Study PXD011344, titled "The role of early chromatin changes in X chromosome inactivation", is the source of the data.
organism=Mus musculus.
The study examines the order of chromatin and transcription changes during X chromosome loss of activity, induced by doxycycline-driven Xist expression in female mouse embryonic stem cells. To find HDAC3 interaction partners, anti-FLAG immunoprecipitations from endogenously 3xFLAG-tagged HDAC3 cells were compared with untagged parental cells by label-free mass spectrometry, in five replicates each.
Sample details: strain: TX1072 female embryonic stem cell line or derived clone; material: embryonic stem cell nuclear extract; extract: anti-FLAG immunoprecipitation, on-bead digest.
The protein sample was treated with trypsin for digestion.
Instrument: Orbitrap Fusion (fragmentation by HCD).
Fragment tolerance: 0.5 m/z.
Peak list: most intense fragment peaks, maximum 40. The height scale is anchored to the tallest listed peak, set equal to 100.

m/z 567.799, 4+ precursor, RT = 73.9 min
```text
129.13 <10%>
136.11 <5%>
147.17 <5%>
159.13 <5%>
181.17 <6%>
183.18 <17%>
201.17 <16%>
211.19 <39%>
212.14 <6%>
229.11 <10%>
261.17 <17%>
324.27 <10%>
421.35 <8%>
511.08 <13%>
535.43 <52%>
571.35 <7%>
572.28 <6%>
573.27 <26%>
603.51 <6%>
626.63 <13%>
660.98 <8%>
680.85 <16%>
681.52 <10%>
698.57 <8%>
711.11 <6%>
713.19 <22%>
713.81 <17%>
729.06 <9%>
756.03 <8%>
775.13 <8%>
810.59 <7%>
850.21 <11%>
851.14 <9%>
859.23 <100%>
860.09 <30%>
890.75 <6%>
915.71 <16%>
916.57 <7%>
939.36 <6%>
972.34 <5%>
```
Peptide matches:
1) MPPLIPAEVDKIRECISDNK, very high
Monoisotopic mass: 2267.1654 Da
Explained intensity: 54%
Cleavages seen: 11 of 19
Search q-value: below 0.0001
Source protein: Microtubule-actin cross-linking factor 1, isoforms 6/7 (Macf1, Q69ZZ9)
Taxon: Mus musculus
Measured neutral mass: 2267.167 Da
Assigned peaks: y(1)-H2O+ at 129.13 | y(1)+ at 147.17 | a(2)+ at 201.17 | b(2)-H2O+ or b(4)-H2O++ at 211.19 | b(2)+ at 229.11 | y(2)+ at 261.17 | b(4)-H2O+ at 421.35 | y(15)+++ at 573.27 | y(10)++ at 603.51 | y(11)++ at 660.98 | y(18)+++ at 680.85 | y(19)+++ at 713.19 | y(13)++ at 775.13 | y(14)++ at 810.59 | y(15)++ at 859.23 | y(16)++ at 915.71 | y(17)++ at 972.34